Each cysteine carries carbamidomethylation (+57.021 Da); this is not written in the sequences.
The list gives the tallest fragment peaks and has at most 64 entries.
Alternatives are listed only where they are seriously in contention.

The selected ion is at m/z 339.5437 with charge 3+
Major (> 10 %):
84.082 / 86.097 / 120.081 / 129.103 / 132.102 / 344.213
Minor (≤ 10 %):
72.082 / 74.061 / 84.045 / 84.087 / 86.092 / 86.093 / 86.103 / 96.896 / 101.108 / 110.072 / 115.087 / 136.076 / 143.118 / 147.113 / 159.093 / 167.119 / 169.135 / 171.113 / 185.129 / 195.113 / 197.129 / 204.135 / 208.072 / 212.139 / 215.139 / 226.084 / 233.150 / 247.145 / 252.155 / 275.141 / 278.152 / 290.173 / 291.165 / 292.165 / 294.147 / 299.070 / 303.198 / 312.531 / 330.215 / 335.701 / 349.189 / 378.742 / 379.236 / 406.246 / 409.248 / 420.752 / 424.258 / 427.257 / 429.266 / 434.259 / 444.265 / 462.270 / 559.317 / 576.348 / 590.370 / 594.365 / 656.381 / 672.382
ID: KYGLKPPTL
Estimated confidence: 0.99
Modifications: none
Elemental formula: C49H81N11O12
Monoisotopic mass: 1015.6066 Da
Matched intensity: 62%
Bond coverage: 7 of 8
Explained peaks: 74.061 imm. T, 84.082 imm. K-NH3, 86.097 imm. L/I, 101.108 a1, 132.102 y1, 136.076 imm. Y, 143.118 int(GL-CO), 167.119 int(PP-CO), 171.113 int(GL), 195.113 int(PP), 215.139 y2-H2O, 233.150 y2, 275.141 b2-NH3, 292.165 b2, 335.701 b6-NH3²⁺, 344.213 b6²⁺, 349.189 b3, 409.248 y4-H2O, 424.258 int(KPPT), 427.257 y4, 434.259 b8-H2O²⁺, 444.265 b4-H2O, 462.270 b4, 590.370 b5

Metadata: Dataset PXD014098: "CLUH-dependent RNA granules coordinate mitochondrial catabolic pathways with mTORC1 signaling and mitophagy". The biological material was derived from Mus musculus. The sample was digested using trypsin. Data were collected with HCD fragmentation on Q Exactive.